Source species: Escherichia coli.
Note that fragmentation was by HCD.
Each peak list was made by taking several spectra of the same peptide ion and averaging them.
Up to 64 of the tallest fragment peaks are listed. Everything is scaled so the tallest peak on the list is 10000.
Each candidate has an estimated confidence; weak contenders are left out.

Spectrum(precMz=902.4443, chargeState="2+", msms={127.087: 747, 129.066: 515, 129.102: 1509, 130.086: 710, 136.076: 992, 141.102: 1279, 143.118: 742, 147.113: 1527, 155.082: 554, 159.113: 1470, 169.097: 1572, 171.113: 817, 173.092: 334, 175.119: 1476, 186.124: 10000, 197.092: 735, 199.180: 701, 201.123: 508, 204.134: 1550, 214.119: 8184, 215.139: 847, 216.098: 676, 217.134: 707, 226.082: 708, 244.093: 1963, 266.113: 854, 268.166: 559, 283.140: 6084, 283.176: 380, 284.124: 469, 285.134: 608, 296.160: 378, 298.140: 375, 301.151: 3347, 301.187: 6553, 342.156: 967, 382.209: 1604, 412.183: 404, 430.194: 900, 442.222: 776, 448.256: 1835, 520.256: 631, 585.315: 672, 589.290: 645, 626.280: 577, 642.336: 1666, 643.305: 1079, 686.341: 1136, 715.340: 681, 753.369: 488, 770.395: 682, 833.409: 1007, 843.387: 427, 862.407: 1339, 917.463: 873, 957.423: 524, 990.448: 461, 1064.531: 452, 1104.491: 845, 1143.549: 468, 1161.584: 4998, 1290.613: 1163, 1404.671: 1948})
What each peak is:
- 127.087: int(PG-CO)
- 129.102: y1-H2O
- 130.086: y1-NH3
- 147.113: y1
- 155.082: int(PG)
- 186.124: a2
- 197.092: b2-NH3
- 204.134: y2
- 214.119: b2
- 216.098: int(NE-CO)
- 226.082: int(NE-H2O)
- 244.093: int(NE)
- 283.140: b3-H2O
- 283.176: y3-H2O
- 284.124: b3-NH3
- 285.134: int(HF)
- 301.151: b3
- 301.187: y3
- 342.156: int(GHF)
- 382.209: b4-H2O
- 430.194: int(SVNE)
- 448.256: y4
- 520.256: int(PFFQ)
- 585.315: y5
- 626.280: b6-NH3
- 642.336: y6
- 643.305: b6
- 753.369: y7-NH3
- 770.395: y7
- 917.463: y8
- 1064.531: y9
- 1161.584: y10
- 1404.671: y12
Hits:
1) NVSVNEPFFQGHFPGK, 99%
PTMs: none | Explained intensity: 73% | Taxon: Escherichia coli